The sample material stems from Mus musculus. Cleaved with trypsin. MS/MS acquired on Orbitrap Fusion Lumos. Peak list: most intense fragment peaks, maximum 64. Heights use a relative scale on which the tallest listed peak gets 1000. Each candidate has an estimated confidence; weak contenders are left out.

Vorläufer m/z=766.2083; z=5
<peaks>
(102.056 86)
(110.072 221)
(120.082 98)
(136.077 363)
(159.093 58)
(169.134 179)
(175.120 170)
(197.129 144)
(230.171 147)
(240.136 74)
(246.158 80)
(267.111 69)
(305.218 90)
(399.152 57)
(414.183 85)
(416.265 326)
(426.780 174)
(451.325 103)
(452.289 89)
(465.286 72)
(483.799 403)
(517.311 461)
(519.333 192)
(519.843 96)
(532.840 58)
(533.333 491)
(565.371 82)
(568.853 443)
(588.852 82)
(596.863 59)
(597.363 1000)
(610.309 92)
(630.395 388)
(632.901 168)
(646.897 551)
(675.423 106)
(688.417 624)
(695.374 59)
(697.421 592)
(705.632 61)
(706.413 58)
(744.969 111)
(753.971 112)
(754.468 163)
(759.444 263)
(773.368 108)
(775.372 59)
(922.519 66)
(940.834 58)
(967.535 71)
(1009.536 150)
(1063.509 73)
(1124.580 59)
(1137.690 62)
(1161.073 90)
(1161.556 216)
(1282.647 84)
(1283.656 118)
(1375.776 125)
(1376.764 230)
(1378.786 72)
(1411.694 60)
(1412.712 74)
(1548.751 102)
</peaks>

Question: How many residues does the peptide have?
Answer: It has 29 residues.

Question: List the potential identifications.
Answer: (tmtpro)-K(tmtpro)DNVAGVTLPVFEHYHEGTDSYELTGLAR
Probability: 0.99

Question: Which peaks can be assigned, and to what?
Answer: 102.06 [E immonium], 110.07 [H immonium], 120.08 [F immonium], 136.08 [Y immonium], 169.13 [int PV-CO], 175.12 [y1], 197.13 [int PV], 246.16 [y2], 267.11 [int EH], 305.22 [whole tag], 414.18 [int FEH], 416.27 [y4], 426.78 [b2++], 483.80 [b3++], 517.31 [y5], 533.33 [b4++], 568.85 [b5++], 588.85 [b6-NH3++], 597.36 [b6++], 630.40 [y6], 646.90 [b7++], 688.42 [b8-H2O++], 697.42 [b8++], 744.97 [b9-H2O++], 753.97 [b9++], 754.47 [b9++ isotope], 759.44 [y7], 773.37 [int PVFEHY], 922.52 [y8], 1009.54 [y9], 1124.58 [y10], 1282.65 [y12], 1283.66 [y12 isotope], 1411.69 [y13], 1548.75 [y14]

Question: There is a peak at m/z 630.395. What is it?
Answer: m/z: 630.395 | Ion: y6 | Description: the last 6 residues (LTGLAR), charge 1+

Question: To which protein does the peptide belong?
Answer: V-type proton ATPase subunit D (Atp6v1d, P57746), residues 98 to 126.

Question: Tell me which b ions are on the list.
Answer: b2, b3, b4, b5, b6, b7, b8 and b9.

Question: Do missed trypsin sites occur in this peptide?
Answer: 1 skipped, after K1.